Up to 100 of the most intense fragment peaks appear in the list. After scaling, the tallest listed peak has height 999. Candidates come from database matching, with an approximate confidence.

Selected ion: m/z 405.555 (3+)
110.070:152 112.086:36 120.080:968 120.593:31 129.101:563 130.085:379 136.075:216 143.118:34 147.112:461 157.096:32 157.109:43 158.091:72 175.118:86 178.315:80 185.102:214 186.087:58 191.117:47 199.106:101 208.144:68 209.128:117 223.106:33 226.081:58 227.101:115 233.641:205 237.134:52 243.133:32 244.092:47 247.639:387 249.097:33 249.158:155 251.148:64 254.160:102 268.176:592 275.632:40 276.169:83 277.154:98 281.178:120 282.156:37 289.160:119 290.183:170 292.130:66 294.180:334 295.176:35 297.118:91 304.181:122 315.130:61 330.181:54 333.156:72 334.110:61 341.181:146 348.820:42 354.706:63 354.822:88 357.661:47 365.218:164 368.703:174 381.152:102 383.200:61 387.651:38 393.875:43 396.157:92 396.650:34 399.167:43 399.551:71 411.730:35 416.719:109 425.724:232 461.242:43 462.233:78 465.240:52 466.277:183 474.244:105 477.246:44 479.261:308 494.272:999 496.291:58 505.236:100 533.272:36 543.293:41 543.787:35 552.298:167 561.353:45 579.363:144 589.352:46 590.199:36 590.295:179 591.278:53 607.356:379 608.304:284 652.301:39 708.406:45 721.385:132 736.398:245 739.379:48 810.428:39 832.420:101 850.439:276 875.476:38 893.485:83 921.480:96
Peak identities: no ion series assigned
Candidates, best first: no reliable match
Observed mass: 1213.643 Da

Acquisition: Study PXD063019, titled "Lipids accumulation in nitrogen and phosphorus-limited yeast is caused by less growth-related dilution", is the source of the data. The study covers Yarrowia lipolytica and Rhodotorula toruloides. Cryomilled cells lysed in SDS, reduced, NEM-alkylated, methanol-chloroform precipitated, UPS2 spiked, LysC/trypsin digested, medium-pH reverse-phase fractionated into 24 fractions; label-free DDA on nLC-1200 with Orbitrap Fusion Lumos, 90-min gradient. Conditions of this sample: strain: IFO0880; material: cells; method: label-free data-dependent acquisition, Orbitrap Fusion Lumos. Protease for the digest: trypsin. MS2 fragmentation method: HCD.